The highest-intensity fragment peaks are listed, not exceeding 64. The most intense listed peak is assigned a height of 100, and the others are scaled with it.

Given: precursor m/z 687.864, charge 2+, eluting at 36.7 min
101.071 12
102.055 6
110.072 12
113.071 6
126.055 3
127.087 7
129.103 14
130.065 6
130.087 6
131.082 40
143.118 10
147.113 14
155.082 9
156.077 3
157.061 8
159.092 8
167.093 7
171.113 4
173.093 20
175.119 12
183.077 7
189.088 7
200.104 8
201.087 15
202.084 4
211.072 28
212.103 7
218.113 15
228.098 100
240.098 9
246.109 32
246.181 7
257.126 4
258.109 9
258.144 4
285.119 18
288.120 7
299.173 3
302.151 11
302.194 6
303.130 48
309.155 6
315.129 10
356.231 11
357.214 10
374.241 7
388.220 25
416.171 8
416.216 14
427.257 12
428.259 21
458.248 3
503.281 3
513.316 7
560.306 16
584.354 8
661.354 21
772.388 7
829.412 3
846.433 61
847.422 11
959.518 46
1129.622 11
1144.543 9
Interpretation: (+57.02)-TSGILGQTGEQVK
Reliability: 0.70
What each peak is: 101.071: imm(Q), 102.055: imm(E), 129.103: y1-H2O, 130.087: y1-NH3, 131.082: a1, 143.118: internal-GI-CO, 147.113: y1, 171.113: internal-GI, 218.113: a2, 228.098: b2-H2O, 240.098: internal-EQ-H2O, 246.109: b2, 246.181: y2, 258.109: internal-EQ, 258.144: internal-SGI, 285.119: b3-H2O, 288.120: internal-TGE, 299.173: internal-LGQ, 303.130: b3, 315.129: internal-GEQ, 356.231: y3-H2O, 357.214: y3-NH3, 374.241: y3, 388.220: a4, 416.216: b4, 503.281: y4, 560.306: y5, 661.354: y6, 772.388: y7-NH3, 829.412: y8-NH3, 846.433: y8, 959.518: y9, 1129.622: y11

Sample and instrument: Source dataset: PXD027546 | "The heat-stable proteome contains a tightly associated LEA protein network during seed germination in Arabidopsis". The sample under study is from Arabidopsis thaliana. Experimental condition: strain: Col-0; genotype: wild type; extract: heat-stable protein fraction. Digestion: trypsin. Which instrument and fragmentation? Q Exactive HF and HCD.